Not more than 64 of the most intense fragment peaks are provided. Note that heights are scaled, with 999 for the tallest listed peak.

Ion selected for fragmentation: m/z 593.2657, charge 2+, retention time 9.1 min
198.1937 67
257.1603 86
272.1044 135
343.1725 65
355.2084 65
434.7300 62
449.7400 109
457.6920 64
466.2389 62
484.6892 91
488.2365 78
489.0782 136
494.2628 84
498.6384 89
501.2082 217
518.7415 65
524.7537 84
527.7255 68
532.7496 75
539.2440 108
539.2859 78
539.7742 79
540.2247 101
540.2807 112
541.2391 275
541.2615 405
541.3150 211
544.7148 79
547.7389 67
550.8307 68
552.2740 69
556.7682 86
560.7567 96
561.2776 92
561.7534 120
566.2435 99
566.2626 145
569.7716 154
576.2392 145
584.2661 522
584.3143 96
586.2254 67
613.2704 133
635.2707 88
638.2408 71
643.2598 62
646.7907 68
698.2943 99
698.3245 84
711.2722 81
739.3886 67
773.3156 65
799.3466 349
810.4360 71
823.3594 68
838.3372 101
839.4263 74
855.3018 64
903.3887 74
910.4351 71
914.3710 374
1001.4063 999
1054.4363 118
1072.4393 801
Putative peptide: IASDTSGDYEK [99%]
PTMs: none
Theoretical neutral mass: 1184.5197 Da
Mass error: -2.4 ppm
Explained intensity: 41%
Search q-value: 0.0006
Neutral mass: 1184.517 Da
Peptide ends: one end was not made by the enzyme
Ions assigned: y8++ 457.69 | b5 488.24 | y9++ 501.21 | y10-H2O++ 527.73 | p-H2O++ 584.27 | y6 698.29 | y7 799.35 | y8 914.37 | y9 1001.41 | y10-H2O 1054.44 | y10 1072.44

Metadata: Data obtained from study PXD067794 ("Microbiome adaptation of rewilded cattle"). The sample comes from Bos taurus. Experimental condition: material: feces; setting: rewilded free-ranging herd, forest and coastal foraging; extract: microbial cell protein, in-gel tryptic digest. Peptides were generated by digestion with trypsin. Run on timsTOF Pro.